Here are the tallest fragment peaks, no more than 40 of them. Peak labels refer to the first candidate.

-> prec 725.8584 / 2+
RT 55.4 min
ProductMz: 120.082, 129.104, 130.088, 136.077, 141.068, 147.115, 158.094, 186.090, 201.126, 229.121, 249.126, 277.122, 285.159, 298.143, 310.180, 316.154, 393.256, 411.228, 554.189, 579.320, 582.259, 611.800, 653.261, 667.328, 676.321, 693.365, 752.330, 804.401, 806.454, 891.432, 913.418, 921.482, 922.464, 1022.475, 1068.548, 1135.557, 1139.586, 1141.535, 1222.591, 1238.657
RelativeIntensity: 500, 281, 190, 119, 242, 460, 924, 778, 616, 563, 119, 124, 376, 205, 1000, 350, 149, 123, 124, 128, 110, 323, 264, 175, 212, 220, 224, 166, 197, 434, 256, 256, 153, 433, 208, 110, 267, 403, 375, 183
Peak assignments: 129.104: y(1)-H2O, 130.088: y(1)-NH3, 136.077: immonium Y, 147.115: y(1), 201.126: a(2), 229.121: b(2), 298.143: b(3)-H2O, 310.180: y(2), 316.154: b(3), 411.228: b(4)-H2O, 611.800: y(10)++, 676.321: y(11)++, 804.401: y(6), 891.432: y(7), 913.418: b(8), 1022.475: y(8), 1135.557: y(9), 1141.535: b(10), 1222.591: y(10)
Plausible peptides:
1. VESLMSHELDYK, probability 0.99
Modifications: none | Calculated mass: 1449.6810 Da | Precursor mass error: +14.6 ppm | Intensity explained: 54% | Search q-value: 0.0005 | Protein match: Zinc-dependent alcohol dehydrogenase family protein (KII88_01880, A0AB35FY11) | Protein positions: 302-313 | Neutral mass: 1449.702 Da | Termini: one end was not made by the enzyme | Stretches of unproven order: H7-E8, L9-D10

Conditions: Sample details: material: bacterial cells; medium: meat simulation medium; time: exponential growth phase. The proteins were cleaved with trypsin. Instrument: Q Exactive HF-X (fragmentation by HCD).